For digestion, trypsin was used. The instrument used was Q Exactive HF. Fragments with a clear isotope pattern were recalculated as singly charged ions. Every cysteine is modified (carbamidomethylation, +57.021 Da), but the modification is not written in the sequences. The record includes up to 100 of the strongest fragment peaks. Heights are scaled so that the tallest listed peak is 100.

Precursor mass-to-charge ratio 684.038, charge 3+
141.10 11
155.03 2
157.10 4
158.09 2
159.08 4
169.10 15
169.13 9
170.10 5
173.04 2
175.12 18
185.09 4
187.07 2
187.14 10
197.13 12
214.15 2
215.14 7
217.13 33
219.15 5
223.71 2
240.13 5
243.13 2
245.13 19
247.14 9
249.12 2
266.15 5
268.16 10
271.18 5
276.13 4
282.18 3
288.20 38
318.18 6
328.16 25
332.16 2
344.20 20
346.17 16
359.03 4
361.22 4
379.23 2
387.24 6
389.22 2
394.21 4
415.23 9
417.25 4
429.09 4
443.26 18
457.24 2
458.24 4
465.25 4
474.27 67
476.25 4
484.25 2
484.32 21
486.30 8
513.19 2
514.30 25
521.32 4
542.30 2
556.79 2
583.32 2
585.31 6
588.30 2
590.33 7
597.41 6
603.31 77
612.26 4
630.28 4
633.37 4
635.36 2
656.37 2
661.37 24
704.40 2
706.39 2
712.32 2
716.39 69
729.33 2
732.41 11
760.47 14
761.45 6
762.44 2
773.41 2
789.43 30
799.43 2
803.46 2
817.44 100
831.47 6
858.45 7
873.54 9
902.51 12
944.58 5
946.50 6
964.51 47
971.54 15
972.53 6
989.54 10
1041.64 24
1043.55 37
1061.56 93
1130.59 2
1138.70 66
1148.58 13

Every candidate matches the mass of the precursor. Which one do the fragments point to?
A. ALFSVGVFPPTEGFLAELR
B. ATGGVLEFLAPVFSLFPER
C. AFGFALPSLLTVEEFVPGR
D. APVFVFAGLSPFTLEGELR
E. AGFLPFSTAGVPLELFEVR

Candidate D, APVFVFAGLSPFTLEGELR. Matched b and y ions by option: 3 for A, 2 for B, 2 for C, 18 for D and 3 for E.

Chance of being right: 0.99
Fragment matches: 817.44 (y7+), 1061.56 (y9+), 603.31 (y5+), 716.39 (y6+), 474.27 (y4+), 964.51 (y8+), 288.20 (y2+), 1043.55 (y9-H2O+), 217.13 (PF-CO internal), 789.43 (b8+), 328.16 (PFT-H2O internal), 514.30 (b5+), 661.37 (b6+), 344.20 (PVF internal), 245.13 (PF internal), 175.12 (y1+), 443.26 (PVFV internal), 346.17 (PFT internal), 169.10 (b2+), 971.54 (b10-H2O+), 902.51 (b9+), 197.13 (PV internal), 732.41 (b7+), 141.10 (a2+), 989.54 (b10+), 268.16 (b3+), 187.14 (TL-CO internal), 247.14 (VF internal), 169.13 (PV-CO internal), 415.23 (b4+), 590.33 (PVFVF internal), 215.14 (TL internal), 387.24 (a4+), 946.50 (y8-H2O+), 318.18 (VFA internal), 219.15 (VF-CO internal), 271.18 (y2-NH3+), 417.25 (y3+), 465.25 (FVFA internal), 185.09 (SP internal), 157.10 (SP-CO internal), 159.08 (EG-CO internal), 394.21 (FVF internal), 276.13 (FAG internal), 1130.59 (y10-H2O+), 799.43 (y7-H2O+), 158.09 (y1-NH3+), 457.24 (y4-NH3+), 588.30 (PFTLE internal), 389.22 (FAGL internal), 187.07 (EG internal), 332.16 (SPF internal), 249.12 (FT internal)